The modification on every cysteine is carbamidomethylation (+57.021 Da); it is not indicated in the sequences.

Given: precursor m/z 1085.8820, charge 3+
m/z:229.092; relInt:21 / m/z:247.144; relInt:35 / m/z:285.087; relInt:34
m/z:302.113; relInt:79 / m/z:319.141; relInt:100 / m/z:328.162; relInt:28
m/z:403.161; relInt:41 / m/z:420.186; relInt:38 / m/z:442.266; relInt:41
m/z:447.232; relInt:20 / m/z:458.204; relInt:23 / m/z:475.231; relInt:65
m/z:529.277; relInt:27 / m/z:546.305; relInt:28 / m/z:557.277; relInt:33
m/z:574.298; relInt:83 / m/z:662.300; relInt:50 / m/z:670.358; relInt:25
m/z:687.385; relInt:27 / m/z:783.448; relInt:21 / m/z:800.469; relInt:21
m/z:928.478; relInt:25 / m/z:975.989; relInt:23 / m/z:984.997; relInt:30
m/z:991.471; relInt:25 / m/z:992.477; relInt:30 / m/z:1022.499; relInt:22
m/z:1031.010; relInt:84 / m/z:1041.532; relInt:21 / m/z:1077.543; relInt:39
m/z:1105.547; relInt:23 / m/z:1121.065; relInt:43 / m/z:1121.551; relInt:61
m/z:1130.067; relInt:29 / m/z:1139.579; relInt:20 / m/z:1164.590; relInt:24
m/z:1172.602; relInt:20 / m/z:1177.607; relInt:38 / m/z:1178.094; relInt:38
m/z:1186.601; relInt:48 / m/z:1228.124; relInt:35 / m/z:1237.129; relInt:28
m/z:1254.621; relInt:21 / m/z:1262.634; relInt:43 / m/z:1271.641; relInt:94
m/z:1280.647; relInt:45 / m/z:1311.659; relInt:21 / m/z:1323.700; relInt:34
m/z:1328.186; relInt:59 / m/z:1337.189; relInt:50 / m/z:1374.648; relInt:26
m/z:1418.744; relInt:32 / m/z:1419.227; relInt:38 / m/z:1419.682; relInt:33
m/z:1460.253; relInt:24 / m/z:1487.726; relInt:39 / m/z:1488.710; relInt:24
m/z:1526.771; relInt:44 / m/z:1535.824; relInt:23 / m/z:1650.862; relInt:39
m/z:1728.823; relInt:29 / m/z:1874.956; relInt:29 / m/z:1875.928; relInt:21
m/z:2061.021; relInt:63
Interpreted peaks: 229.092 [internal NN], 247.144 [b2], 302.113 [y2-NH3], 319.141 [y2], 328.162 [internal NNV], 403.161 [y3-NH3], 420.186 [y3], 458.204 [b4-NH3], 475.231 [b4], 546.305 [a5], 557.277 [b5-NH3], 574.298 [b5], 670.358 [b6-NH3], 687.385 [b6], 783.448 [b7-NH3], 800.469 [b7], 1022.499 [b18-NH3 2+], 1031.010 [b18 2+], 1121.065 [b20-H2O 2+], 1121.551 [b20-NH3 2+], 1130.067 [b20 2+], 1178.094 [b21-NH3 2+], 1186.601 [b21 2+], 1228.124 [b22-H2O 2+], 1237.129 [b22 2+], 1271.641 [b23-H2O 2+], 1280.647 [b23 2+], 1328.186 [b24-H2O 2+], 1337.189 [b24 2+], 1460.253 [b26-H2O 2+], 1535.824 [b13], 1650.862 [b14], 1874.956 [b16], 2061.021 [b18]
Peptide: VFNNVLLQQTQHLDSHGEPTITSLYTNW, 99%
Theoretical neutral mass: 3254.5996 Da | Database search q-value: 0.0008 | Protein's organism: Homo sapiens | Measured neutral mass: 3254.624 Da | Specificity: one end was not made by the enzyme

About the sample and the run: Species sampled: Homo sapiens. Sample conditions: material: cells; extract: anti-Flag immunoprecipitation. Digestion was done with trypsin. Data were collected with HCD fragmentation on Q Exactive HF.